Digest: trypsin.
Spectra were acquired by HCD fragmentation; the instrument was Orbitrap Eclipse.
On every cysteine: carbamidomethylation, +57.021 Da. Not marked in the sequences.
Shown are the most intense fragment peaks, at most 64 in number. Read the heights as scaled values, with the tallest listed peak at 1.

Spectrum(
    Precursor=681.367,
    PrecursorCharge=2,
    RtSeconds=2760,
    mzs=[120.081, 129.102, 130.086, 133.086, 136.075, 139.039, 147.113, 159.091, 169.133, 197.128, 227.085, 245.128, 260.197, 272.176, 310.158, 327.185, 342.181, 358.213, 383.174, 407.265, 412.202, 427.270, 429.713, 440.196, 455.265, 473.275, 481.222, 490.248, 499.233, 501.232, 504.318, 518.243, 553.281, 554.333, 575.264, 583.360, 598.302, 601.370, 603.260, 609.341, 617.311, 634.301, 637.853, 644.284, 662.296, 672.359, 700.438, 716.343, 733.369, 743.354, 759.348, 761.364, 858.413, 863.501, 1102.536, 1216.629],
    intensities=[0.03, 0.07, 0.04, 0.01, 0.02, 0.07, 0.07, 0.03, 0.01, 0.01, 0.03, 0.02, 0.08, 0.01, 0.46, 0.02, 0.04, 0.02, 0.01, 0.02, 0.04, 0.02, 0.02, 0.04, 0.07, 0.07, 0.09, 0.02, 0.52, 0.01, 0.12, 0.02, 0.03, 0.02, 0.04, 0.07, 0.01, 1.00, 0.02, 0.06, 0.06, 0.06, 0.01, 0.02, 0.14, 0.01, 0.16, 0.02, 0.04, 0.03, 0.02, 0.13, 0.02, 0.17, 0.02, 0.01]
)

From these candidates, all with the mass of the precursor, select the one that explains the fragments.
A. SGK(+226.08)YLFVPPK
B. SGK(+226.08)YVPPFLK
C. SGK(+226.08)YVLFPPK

It's B: SGK(+226.08)YVPPFLK.

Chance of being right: 90%
Assigned peaks: y5 (601.37), b3 (499.23), y7 (863.50), y6 (700.44), b4 (662.30), b5 (761.36), y4 (504.32), b3-H2O (481.22), y2 (260.20), y1 (147.11), y1-H2O (129.10), internal PPFL (455.27), a4 (634.30), internal K(+226.08)YV (617.31), y8++ (609.34), internal PPF (342.18), y1-NH3 (130.09), internal GK(+226.08) (412.20), a5 (733.37), internal GK(+226.08)Y (575.26), b5-H2O (743.35), imm F (120.08), y3 (407.27), internal K(+226.08)Y (518.24), internal PF (245.13), b6++ (429.71), imm Y (136.08), b4-H2O (644.28), internal K(+226.08)Y-CO (490.25), b8 (1102.54), internal PFL (358.21), b6 (858.41), y9++ (637.85), internal VP-CO (169.13), p-H2O++ (672.36), internal VP (197.13)